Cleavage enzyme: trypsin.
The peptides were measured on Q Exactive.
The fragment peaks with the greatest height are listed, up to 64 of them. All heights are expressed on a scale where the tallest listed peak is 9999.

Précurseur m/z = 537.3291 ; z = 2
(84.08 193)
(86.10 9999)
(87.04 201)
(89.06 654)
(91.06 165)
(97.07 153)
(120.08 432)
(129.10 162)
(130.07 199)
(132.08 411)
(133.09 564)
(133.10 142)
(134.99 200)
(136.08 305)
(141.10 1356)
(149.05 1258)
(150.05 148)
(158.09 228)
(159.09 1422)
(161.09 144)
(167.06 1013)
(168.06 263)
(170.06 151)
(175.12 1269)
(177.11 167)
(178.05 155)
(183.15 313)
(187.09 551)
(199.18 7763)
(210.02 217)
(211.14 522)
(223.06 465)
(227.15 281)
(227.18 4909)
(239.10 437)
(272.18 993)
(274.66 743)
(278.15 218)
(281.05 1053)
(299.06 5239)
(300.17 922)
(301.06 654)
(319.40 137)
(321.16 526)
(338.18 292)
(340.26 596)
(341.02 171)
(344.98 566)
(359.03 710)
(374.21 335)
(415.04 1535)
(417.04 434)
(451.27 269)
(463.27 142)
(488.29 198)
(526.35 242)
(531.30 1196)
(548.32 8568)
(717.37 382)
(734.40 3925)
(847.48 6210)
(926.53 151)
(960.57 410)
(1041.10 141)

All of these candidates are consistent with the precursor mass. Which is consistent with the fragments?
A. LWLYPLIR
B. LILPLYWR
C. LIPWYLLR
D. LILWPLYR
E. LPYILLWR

D, namely LILWPLYR.

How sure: 0.99
Fragment assignments:
* 175.12 = y1
* 338.18 = y2
* 451.27 = y3
* 548.32 = y4
* 274.66 = y4(2+)
* 734.40 = y5
* 847.48 = y6
* 960.57 = y7
* 227.18 = b2
* 340.26 = b3
* 526.35 = b4
* 158.09 = y1-NH3
* 321.16 = y2-NH3
* 531.30 = y4-NH3
* 717.37 = y5-NH3
* 199.18 = a2
* 183.15 = internal PL-CO
* 211.14 = internal PL
* 272.18 = internal LW-CO
* 300.17 = internal LW
* 374.21 = internal PLY
* 86.10 = imm L/I
* 136.08 = imm Y
* 159.09 = imm W